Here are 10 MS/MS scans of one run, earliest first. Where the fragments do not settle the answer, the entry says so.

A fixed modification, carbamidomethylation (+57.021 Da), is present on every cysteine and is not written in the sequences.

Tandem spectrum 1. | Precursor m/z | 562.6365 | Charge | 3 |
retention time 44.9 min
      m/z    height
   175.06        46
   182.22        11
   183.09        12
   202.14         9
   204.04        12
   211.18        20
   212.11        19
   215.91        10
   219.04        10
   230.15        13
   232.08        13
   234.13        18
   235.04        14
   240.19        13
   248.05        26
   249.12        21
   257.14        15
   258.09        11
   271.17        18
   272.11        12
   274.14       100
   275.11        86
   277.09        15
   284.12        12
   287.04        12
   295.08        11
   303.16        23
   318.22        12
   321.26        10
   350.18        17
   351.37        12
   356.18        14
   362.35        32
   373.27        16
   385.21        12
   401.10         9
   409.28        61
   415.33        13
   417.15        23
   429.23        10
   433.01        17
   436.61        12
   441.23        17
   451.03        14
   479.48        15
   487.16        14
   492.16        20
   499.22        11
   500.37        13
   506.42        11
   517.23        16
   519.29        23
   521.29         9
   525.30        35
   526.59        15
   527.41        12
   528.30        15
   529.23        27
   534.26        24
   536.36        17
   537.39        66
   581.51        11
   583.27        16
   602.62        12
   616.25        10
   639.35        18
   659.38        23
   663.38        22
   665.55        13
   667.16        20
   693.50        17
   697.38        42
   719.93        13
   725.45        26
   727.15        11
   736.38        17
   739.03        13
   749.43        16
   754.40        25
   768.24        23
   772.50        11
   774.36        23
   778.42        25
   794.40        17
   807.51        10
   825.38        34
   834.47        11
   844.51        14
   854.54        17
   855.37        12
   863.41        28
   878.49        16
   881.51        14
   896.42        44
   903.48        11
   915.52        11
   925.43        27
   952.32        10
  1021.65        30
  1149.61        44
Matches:
* RPVYFDTAAQKPHR (90%)
Bonds covered: 8 of 13
Matched peaks:
175.06,y(1)
409.28,y(3)
537.39,y(4)
665.55,y(5)
736.38,y(6)
807.51,y(7)
663.38,b(5)
778.42,b(6)
1149.61,b(10)
639.35,b(11)^2+

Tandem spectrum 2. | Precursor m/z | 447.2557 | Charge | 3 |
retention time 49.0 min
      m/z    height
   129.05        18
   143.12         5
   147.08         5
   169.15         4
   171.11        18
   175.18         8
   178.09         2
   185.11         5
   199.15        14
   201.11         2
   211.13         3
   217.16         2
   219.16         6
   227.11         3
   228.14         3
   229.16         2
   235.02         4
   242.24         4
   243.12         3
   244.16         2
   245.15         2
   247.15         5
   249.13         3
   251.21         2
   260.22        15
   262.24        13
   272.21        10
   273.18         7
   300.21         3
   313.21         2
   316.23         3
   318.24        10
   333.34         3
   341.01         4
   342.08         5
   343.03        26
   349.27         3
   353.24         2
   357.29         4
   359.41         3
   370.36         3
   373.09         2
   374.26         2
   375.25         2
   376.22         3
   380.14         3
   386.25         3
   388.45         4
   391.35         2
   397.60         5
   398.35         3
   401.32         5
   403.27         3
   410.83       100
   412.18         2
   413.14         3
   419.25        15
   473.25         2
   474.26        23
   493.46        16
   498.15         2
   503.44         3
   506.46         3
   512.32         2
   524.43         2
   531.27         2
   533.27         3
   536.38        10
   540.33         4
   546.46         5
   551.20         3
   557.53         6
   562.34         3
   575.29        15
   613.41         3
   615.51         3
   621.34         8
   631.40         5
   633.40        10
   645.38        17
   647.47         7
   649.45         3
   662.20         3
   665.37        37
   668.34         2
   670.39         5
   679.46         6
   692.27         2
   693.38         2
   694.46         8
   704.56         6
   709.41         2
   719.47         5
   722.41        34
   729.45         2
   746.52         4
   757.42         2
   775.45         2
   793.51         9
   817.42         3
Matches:
* LLKPAFSHPSSR (65%)
Matched peaks:
175.18,y(1)
262.24,y(2)
349.27,y(3)
817.42,y(7)
493.46,y(9)^2+
757.42,b(7)
199.15,a(2)

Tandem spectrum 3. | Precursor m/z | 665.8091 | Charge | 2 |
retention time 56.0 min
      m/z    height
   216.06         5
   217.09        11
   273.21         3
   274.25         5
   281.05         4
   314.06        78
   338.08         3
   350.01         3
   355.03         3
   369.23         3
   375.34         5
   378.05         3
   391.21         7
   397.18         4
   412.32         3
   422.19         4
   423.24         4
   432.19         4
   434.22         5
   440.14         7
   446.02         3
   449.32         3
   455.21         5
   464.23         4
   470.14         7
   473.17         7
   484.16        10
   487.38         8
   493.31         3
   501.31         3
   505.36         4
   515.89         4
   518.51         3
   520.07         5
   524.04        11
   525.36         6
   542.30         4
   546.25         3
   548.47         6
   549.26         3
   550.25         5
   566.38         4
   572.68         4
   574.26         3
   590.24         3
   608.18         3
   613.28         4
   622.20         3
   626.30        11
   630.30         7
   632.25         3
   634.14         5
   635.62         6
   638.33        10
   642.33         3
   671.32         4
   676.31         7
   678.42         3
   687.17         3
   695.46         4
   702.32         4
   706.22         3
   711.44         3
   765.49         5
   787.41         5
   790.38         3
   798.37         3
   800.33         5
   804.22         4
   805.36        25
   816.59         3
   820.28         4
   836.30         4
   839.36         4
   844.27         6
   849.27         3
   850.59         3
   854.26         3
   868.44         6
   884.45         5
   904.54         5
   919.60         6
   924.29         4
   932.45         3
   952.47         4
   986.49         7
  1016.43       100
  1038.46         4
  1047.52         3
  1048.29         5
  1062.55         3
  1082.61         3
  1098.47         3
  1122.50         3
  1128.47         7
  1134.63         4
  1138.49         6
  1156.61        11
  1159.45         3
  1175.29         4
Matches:
* WPQNEQNCVR (90%)
Bonds covered: 7 of 9
Matched peaks:
274.25,y(2)
434.22,y(3)
548.47,y(4)
805.36,y(6)
919.60,y(7)
1047.52,y(8)
412.32,b(3)
1156.61,b(9)
787.41,y(6)-H2O
638.33,b(5)-NH3
765.49,b(6)-H2O

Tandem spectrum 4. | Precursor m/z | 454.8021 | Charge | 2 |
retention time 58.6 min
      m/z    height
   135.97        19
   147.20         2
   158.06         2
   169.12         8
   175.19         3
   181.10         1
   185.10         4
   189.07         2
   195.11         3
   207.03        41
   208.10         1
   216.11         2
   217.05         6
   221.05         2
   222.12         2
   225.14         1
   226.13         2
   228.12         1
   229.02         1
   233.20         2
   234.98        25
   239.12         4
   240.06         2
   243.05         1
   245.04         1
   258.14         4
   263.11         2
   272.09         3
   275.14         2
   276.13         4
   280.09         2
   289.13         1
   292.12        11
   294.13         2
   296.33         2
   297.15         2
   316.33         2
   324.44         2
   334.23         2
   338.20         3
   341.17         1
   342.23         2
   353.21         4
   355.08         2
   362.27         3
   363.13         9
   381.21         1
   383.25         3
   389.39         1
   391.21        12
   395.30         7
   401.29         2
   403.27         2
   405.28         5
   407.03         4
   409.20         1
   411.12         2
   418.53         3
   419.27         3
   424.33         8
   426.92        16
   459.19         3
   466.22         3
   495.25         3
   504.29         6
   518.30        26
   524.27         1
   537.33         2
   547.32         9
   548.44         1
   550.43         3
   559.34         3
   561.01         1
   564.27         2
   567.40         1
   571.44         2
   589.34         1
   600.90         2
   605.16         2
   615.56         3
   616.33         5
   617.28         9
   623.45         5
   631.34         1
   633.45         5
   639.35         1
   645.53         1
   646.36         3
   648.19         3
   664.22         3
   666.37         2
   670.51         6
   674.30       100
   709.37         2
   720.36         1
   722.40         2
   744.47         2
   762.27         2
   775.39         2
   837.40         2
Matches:
* THVLLVVK (45%)
Matched peaks:
670.51,y(6)
239.12,b(2)
338.20,b(3)
744.47,b(7)-H2O

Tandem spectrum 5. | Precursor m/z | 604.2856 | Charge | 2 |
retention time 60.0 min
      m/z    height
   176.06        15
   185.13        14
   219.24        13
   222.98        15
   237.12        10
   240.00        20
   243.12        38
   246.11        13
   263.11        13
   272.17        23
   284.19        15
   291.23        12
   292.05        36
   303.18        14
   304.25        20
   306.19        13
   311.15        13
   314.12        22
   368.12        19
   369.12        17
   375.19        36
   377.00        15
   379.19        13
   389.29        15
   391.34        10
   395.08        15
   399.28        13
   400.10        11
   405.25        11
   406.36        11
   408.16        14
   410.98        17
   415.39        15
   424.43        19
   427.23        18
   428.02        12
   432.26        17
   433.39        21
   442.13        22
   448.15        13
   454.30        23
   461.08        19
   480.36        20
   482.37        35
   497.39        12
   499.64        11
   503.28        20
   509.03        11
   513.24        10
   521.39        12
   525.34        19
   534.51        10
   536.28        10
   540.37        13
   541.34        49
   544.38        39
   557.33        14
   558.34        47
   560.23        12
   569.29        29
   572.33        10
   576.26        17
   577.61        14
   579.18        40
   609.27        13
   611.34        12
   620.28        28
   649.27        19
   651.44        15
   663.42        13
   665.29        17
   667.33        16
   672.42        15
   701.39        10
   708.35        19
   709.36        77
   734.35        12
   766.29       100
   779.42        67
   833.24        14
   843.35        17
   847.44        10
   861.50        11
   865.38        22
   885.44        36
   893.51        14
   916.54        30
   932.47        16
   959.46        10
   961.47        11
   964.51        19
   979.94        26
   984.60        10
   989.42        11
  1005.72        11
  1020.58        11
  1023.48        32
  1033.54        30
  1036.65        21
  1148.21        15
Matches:
* LASAVTEDDMR (85%)
Bonds covered: 8 of 10
Matched peaks:
306.19,y(2)
536.28,y(4)
665.29,y(5)
766.29,y(6)
865.38,y(7)
433.39,y(7)^2+
1023.48,y(9)
185.13,b(2)
272.17,b(3)
672.42,b(7)
1033.54,b(10)
525.34,b(6)-H2O

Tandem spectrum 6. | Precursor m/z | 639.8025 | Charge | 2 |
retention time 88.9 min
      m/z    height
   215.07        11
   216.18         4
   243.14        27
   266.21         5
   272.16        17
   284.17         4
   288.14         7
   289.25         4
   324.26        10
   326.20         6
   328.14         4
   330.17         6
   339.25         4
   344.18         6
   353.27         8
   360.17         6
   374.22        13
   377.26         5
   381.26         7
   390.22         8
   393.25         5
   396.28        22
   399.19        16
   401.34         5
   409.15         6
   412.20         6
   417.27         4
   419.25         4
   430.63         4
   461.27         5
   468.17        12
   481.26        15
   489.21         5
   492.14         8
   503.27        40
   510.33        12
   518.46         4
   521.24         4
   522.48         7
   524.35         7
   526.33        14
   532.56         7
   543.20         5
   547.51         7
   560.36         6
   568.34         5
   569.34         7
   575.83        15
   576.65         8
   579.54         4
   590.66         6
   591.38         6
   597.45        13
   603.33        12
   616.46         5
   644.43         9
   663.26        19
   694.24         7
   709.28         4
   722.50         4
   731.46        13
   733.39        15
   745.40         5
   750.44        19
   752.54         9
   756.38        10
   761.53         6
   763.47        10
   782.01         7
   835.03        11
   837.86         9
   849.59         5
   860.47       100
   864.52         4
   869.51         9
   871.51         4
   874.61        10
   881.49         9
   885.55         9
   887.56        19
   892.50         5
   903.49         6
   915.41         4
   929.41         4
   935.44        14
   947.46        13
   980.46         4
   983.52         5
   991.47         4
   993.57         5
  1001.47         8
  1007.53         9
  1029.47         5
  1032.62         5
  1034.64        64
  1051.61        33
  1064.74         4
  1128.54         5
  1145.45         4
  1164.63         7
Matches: no reliable match

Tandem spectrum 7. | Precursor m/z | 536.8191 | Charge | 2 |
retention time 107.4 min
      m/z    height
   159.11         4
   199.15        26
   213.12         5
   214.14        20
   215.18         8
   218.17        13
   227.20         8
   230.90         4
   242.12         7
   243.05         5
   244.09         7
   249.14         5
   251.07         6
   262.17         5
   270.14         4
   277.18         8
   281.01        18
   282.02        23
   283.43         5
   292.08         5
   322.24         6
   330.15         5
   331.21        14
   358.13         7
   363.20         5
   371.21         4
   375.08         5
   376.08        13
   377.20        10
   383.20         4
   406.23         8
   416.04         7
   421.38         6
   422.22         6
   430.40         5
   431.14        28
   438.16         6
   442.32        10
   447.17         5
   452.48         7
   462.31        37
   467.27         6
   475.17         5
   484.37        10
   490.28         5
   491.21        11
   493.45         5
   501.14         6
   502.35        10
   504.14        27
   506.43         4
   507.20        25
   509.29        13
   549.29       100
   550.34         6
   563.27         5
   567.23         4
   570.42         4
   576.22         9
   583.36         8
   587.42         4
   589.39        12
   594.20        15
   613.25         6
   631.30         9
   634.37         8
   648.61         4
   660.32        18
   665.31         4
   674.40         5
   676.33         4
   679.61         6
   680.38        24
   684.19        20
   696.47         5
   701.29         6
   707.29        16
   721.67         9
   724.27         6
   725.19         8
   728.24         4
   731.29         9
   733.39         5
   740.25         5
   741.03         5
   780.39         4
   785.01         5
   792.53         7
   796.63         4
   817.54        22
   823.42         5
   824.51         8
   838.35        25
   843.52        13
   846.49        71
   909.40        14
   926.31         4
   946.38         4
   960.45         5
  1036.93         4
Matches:
* LLDAAVLTEK (90%)
Bonds covered: 6 of 9
Matched peaks:
490.28,y(4)
589.39,y(5)
660.32,y(6)
731.29,y(7)
846.49,y(8)
227.20,b(2)
484.37,b(5)
583.36,b(6)
696.47,b(7)
199.15,a(2)

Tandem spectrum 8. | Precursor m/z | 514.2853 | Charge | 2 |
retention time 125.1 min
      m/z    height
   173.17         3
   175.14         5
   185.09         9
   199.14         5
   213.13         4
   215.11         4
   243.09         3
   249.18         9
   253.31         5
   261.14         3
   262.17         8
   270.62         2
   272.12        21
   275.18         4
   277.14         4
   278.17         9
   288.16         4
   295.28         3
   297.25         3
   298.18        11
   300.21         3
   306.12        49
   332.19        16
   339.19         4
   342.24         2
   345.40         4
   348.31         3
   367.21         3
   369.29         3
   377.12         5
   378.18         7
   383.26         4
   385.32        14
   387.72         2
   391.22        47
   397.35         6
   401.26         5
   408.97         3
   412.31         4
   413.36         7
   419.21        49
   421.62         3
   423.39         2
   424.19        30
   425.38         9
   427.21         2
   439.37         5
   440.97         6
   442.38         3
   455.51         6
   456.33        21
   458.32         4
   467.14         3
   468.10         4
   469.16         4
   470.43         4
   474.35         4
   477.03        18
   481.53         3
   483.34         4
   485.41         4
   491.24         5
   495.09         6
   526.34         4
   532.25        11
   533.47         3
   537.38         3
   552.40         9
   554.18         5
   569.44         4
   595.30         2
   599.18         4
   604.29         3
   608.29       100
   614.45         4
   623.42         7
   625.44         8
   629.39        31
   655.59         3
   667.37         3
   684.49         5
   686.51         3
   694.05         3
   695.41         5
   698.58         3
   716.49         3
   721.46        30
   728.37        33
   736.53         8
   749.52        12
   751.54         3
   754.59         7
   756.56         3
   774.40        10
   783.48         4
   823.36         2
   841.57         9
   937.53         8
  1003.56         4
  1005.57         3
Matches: not identified

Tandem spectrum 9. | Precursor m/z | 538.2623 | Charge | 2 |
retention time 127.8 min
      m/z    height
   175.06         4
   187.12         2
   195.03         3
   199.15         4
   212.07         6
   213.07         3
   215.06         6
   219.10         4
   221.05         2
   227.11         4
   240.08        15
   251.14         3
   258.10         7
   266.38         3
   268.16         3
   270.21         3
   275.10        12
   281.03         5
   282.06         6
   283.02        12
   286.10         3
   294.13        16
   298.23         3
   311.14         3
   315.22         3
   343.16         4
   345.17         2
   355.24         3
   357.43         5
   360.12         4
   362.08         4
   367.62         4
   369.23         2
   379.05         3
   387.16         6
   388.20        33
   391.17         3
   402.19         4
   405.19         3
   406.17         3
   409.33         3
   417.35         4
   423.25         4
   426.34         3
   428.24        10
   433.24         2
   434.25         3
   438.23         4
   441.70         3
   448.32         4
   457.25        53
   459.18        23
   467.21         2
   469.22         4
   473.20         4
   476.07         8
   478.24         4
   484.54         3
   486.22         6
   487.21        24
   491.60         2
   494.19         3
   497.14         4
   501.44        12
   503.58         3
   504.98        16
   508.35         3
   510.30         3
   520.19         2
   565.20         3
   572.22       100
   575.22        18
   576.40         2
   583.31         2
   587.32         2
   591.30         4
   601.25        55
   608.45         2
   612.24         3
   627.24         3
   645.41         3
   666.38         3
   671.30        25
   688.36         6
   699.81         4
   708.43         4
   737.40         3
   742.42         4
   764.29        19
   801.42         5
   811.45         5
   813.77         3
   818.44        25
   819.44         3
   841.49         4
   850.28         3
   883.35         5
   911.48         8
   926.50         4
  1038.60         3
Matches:
* QEFVDYFK (85%)
Bonds covered: 5 of 7
Protein's organism: Leishmania donovani
Matched peaks:
294.13,y(2)
457.25,y(3)
572.22,y(4)
671.30,y(5)
818.44,y(6)
258.10,b(2)
405.19,b(3)
240.08,b(2)-H2O
387.16,b(3)-H2O
388.20,b(3)-NH3
486.22,b(4)-H2O
487.21,b(4)-NH3
601.25,b(5)-H2O
764.29,b(6)-H2O
819.44,y(6) M+1

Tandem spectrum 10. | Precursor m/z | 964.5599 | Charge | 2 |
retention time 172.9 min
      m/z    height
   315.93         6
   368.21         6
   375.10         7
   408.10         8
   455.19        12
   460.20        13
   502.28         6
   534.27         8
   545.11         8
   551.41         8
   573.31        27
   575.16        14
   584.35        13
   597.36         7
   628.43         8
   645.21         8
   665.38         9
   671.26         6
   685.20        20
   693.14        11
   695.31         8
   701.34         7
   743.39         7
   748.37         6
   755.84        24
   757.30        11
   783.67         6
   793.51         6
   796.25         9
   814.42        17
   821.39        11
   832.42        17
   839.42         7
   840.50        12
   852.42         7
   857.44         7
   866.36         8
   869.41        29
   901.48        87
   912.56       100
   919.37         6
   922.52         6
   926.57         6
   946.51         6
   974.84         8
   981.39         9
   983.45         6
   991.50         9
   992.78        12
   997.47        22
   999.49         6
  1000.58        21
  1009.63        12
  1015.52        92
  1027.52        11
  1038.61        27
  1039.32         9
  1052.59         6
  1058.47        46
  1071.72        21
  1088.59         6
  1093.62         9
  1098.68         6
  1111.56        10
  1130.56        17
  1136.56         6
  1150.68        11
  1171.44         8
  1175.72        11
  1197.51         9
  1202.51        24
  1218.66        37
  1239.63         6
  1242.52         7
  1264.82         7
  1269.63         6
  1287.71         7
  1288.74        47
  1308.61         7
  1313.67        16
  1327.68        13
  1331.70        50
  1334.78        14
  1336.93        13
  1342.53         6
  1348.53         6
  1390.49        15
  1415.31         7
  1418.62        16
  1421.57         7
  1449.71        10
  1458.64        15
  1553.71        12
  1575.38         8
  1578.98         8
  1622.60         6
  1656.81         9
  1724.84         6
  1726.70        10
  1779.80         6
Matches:
* LVGPQTNFAVSQLATLIR (90%)
Bonds covered: 8 of 17
Matched peaks:
502.28,y(4)
573.31,y(5)
814.42,y(7)
901.48,y(8)
1000.58,y(9)
1071.72,y(10)
1218.66,y(11)
857.44,b(8)
1027.52,b(10)
1242.52,b(12)
983.45,y(9)-NH3
839.42,b(8)-H2O
840.50,b(8)-NH3
999.49,a(10)
1327.68,a(13)

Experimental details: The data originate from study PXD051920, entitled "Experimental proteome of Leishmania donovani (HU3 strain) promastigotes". The analysed material came from Leishmania donovani. The protease used was trypsin. Which instrument? LTQ Orbitrap Velos. Expect fragment mass errors of up to 0.5 m/z.